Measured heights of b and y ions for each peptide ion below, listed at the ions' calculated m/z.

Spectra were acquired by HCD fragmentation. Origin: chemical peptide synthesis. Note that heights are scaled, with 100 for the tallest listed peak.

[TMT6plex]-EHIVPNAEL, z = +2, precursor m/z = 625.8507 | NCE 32
132.102 (2.0) "y1"
261.145 (2.0) "y2"
332.182 (1.0) "y3"
354.716 (11.0) "b4^2+"
359.213 (5.0) "b1"
403.242 (2.0) "b5^2+"
460.264 (19.0) "b6^2+"
495.782 (19.0) "b7^2+"
496.272 (30.0) "b2"
543.277 (32.0) "y5"
560.303 (8.0) "b8^2+"
609.356 (45.0) "b3"
642.346 (2.0) "y6"
708.424 (100.0) "b4"
919.520 (3.0) "b6"
990.557 (2.0) "b7"

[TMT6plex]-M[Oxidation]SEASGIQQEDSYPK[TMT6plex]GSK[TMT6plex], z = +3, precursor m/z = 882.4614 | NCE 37
376.276 (15.6) "y1"
377.206 (9.4) "b1"
463.308 (9.4) "y2"
487.824 (100.0) "y5^2+"
520.329 (34.4) "y3"
569.355 (21.9) "y6^2+"
593.280 (9.4) "b3"
612.871 (96.9) "y7^2+"
664.317 (6.2) "b4"
670.385 (15.6) "y8^2+"
734.906 (6.2) "y9^2+"
751.349 (6.2) "b5"
798.935 (6.2) "y10^2+"
808.371 (18.8) "b6"
862.965 (9.4) "y11^2+"
877.587 (6.2) "y4"
921.455 (12.5) "b7"
948.017 (6.2) "y13^2+"
974.640 (56.2) "y5"
991.533 (6.2) "y14^2+"
1027.052 (6.2) "y15^2+"
1049.513 (6.2) "b8"
1091.573 (6.2) "y16^2+"
1135.089 (6.2) "y17^2+"
1137.703 (6.2) "y6"
1224.735 (6.2) "y7"
1339.762 (3.1) "y8"

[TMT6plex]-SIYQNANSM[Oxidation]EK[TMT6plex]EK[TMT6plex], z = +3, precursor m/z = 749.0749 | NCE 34
317.202 (97.8) "b1"
376.276 (97.8) "y1"
430.286 (100.0) "b2"
431.792 (88.9) "y3^2+"
496.313 (33.3) "y4^2+"
505.318 (37.8) "y2"
569.831 (13.3) "y5^2+"
593.350 (64.5) "b3"
613.347 (22.2) "y6^2+"
670.368 (20.0) "y7^2+"
705.887 (13.3) "y8^2+"
721.408 (80.0) "b4"
762.908 (22.2) "y9^2+"
826.938 (17.8) "y10^2+"
835.451 (31.1) "b5"
862.576 (11.1) "y3"
870.953 (6.7) "b11^2+"
906.488 (26.7) "b6"
908.469 (24.4) "y11^2+"
935.474 (15.6) "b12^2+"
965.011 (17.8) "y12^2+"
991.619 (11.1) "y4"
1020.531 (15.6) "b7"
1107.563 (8.9) "b8"

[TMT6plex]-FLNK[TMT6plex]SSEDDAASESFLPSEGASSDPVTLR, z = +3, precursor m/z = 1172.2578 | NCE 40
175.119 (12.0) "y1"
288.203 (3.0) "y2"
377.239 (8.0) "b1"
389.251 (2.0) "y3"
481.315 (3.0) "b4^2+"
490.323 (4.0) "b2"
524.831 (2.0) "b5^2+"
568.347 (8.0) "b6^2+"
585.372 (100.0) "y5"
604.366 (3.0) "b3"
632.869 (3.0) "b7^2+"
690.382 (14.0) "b8^2+"
700.399 (1.0) "y6"
747.896 (40.0) "b9^2+"
783.414 (15.0) "b10^2+"
787.431 (2.0) "y7"
818.933 (14.0) "b11^2+"
862.449 (6.0) "b12^2+"
874.463 (3.0) "y8"
926.970 (10.0) "b13^2+"
945.500 (2.0) "y9"
970.486 (8.0) "b14^2+"
1002.521 (8.0) "y10"
1048.656 (2.0) "b5"
1131.564 (2.0) "y11"
1135.688 (1.0) "b6"
1218.596 (4.0) "y12"
1264.730 (1.0) "b7"
1315.649 (20.0) "y13"
1379.757 (2.0) "b8"
1428.733 (3.0) "y14"
1494.784 (5.0) "b9"
1565.821 (2.0) "b10"
1575.801 (1.0) "y15"
1636.858 (1.0) "b11"
1662.833 (2.0) "y16"

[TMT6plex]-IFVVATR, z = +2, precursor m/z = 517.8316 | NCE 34
175.119 (100.0) "y1"
276.167 (6.0) "y2"
343.254 (62.0) "b1"
347.204 (6.0) "y3"
446.272 (13.0) "y4"
490.323 (43.0) "b2"
545.341 (18.0) "y5"
589.391 (72.0) "b3"
688.460 (77.0) "b4"
692.409 (90.0) "y6"
759.497 (62.0) "b5"
860.544 (28.0) "b6"

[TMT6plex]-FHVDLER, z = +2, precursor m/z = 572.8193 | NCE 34
175.119 (79.0) "y1"
304.162 (4.0) "y2"
364.700 (41.0) "b4^2+"
377.239 (25.0) "b1"
384.704 (5.0) "y6^2+"
417.246 (100.0) "y3"
421.242 (9.0) "b5^2+"
485.763 (15.0) "b6^2+"
514.298 (24.0) "b2"
532.273 (8.0) "y4"
613.366 (12.0) "b3"
631.341 (9.0) "y5"
728.393 (70.0) "b4"
768.400 (23.0) "y6"
841.477 (9.0) "b5"
970.520 (18.0) "b6"

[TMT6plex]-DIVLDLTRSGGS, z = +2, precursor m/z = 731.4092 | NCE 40
106.050 (3.0) "y1"
163.071 (7.0) "y2"
220.093 (1.0) "y3"
307.125 (4.0) "y4"
458.281 (100.0) "b2"
463.226 (8.0) "y5"
557.350 (37.0) "b3"
564.274 (6.0) "y6"
578.350 (12.0) "b8^2+"
670.434 (25.0) "b4"
677.358 (83.0) "y7"
678.888 (4.0) "b11^2+"
785.461 (95.0) "b5"
792.385 (12.0) "y8"
898.545 (14.0) "b6"
905.469 (10.0) "y9"
999.592 (6.0) "b7"
1004.537 (32.0) "y10"

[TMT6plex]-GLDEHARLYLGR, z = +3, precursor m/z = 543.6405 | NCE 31
175.119 (17.0) "y1"
232.140 (2.0) "y2"
287.192 (1.0) "b1"
345.224 (1.0) "y3"
389.240 (2.0) "y6^2+"
391.206 (7.0) "b5^2+"
400.276 (1.0) "b2"
424.759 (4.0) "y7^2+"
426.724 (2.0) "b6^2+"
493.288 (48.0) "y8^2+"
504.775 (9.0) "b7^2+"
508.288 (8.0) "y4"
515.303 (70.0) "b3"
557.809 (100.0) "y9^2+"
561.317 (3.0) "b8^2+"
621.372 (10.0) "y5"
642.849 (7.0) "b9^2+"
644.345 (25.0) "b4"
671.865 (1.0) "y11^2+"
699.391 (7.0) "b10^2+"
727.901 (23.0) "b11^2+"
781.404 (2.0) "b5"

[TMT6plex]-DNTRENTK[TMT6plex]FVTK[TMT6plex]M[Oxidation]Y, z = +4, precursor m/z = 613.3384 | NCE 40
182.081 (16.7) "y1"
329.117 (5.6) "y2"
345.197 (100.0) "b1"
358.698 (33.3) "b4^2+"
423.219 (11.1) "b5^2+"
459.240 (38.9) "b2"
464.277 (22.2) "y7^3+"
473.265 (11.1) "b8^3+"
480.241 (11.1) "b6^2+"
522.288 (16.7) "b9^3+"
555.310 (16.7) "b10^3+"
560.288 (22.2) "b3"
588.993 (22.2) "b11^3+"
686.374 (5.6) "y3"
702.719 (5.6) "y13^3+"
782.928 (5.6) "b9^2+"
787.422 (11.1) "y4"
832.462 (5.6) "b10^2+"
882.986 (5.6) "b11^2+"
1060.522 (5.6) "b7"

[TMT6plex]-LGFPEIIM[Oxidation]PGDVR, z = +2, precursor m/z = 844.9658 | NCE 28
175.119 (17.0) "y1"
274.187 (100.0) "y2"
343.254 (28.0) "b1"
400.276 (17.0) "b2"
543.289 (11.0) "y5"
547.344 (51.0) "b3"
690.324 (2.0) "y6"
773.440 (10.0) "b5"
803.408 (3.0) "y7"
886.524 (8.0) "b6"
916.492 (4.0) "y8"
999.608 (8.0) "b7"
1142.587 (14.0) "y10"
1146.643 (7.0) "b8"
1346.677 (4.0) "y12"
1415.744 (8.0) "b11"
1514.813 (1.0) "b12"

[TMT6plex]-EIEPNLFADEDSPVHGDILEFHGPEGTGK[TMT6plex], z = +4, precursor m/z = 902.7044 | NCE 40
359.213 (37.0) "b1"
376.276 (29.0) "y1"
409.234 (4.0) "y6^2+"
433.297 (28.0) "y2"
437.745 (2.0) "y7^2+"
472.297 (28.0) "b2"
534.345 (14.0) "y3"
579.809 (3.0) "y9^2+"
591.366 (41.0) "y4"
601.339 (100.0) "b3"
644.330 (1.0) "y10^2+"
698.392 (6.0) "b4"
720.409 (15.0) "y5"
757.414 (2.0) "y12^2+"
812.435 (85.0) "b5"
817.462 (42.0) "y6"
843.438 (5.0) "y14^2+"
874.483 (67.0) "y7"
911.968 (6.0) "y15^2+"
925.519 (37.0) "b6"
961.502 (2.0) "y16^2+"
961.970 (3.0) "b15^2+"
990.481 (2.0) "b16^2+"
1011.542 (15.0) "y8"
1047.995 (11.0) "b17^2+"
1072.588 (12.0) "b7"
1104.536 (3.0) "b18^2+"
1143.625 (4.0) "b8"
1158.610 (5.0) "y9"
1161.079 (3.0) "b19^2+"
1175.579 (2.0) "y20^2+"
1225.600 (3.0) "b20^2+"
1258.652 (8.0) "b9"
1287.653 (4.0) "y10"
1400.737 (2.0) "y11"
1502.721 (5.0) "b11"
1589.753 (4.0) "b12"

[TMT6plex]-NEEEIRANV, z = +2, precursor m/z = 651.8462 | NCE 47
118.086 (2.0) "y1"
232.129 (5.0) "y2"
344.213 (28.0) "b1"
459.267 (7.0) "y4"
473.256 (45.0) "b2"
500.767 (11.0) "b6^2+"
572.352 (29.0) "y5"
602.298 (80.0) "b3"
701.394 (6.0) "y6"
731.341 (100.0) "b4"
830.437 (6.0) "y7"
844.425 (16.0) "b5"
959.479 (6.0) "y8"

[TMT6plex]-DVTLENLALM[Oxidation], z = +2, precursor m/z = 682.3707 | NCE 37
166.053 (46.0) "y1"
279.137 (29.0) "y2"
345.197 (6.0) "b1"
350.174 (3.0) "y3"
444.266 (8.0) "b2"
545.313 (24.0) "b3"
658.397 (33.0) "b4"
787.440 (47.0) "b5"
901.483 (100.0) "b6"
1014.567 (23.0) "b7"
1085.604 (16.0) "b8"